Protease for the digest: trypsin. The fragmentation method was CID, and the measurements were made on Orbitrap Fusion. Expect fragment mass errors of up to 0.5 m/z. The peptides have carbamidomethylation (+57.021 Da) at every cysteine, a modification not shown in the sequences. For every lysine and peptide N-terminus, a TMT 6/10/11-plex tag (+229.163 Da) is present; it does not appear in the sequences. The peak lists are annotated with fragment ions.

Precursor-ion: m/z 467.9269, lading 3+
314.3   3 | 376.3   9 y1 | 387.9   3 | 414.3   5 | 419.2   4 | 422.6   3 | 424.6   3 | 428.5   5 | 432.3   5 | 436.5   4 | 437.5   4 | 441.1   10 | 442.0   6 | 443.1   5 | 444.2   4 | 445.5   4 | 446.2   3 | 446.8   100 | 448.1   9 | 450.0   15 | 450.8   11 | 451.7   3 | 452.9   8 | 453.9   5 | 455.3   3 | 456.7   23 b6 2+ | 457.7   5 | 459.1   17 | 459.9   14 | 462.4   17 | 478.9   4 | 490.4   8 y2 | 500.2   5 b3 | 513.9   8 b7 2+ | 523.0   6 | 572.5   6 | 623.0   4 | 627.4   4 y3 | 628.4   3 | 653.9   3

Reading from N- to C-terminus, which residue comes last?
Lysine, K.

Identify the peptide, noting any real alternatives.
QAAQM(ox)HNK
P(correct): 0.99

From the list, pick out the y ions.
y1, y2 and y3.